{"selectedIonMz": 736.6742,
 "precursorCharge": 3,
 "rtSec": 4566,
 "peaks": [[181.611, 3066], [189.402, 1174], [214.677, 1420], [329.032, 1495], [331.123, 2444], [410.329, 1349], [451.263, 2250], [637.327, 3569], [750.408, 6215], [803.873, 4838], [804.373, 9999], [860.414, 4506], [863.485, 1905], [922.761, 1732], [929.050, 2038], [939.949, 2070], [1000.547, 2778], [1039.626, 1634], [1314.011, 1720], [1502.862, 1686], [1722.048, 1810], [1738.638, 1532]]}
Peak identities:
- y3, 451.263
- y5, 637.327
- y6, 750.408
- y7, 863.485
- y8, 1000.547
- y14(2+), 803.873
- y15(2+), 860.414
- b4, 331.123
Possible peptides:
  TGGDSALGGDDFDHLLADYIR, 90%
Elemental formula: C95H142N26O35
Theoretical neutral mass: 2207.0131 Da
Intensity explained: 47%
Measured neutral mass: 2207.001 Da
Termini: one end was not made by the enzyme
Residues the ladder does not order: T1-D4, S5-A6, G8-D13, A17-D18, Y19-R21

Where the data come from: Protease: trypsin. The peptide ions were fragmented by HCD; the mass spectrometer was Orbitrap Fusion Lumos.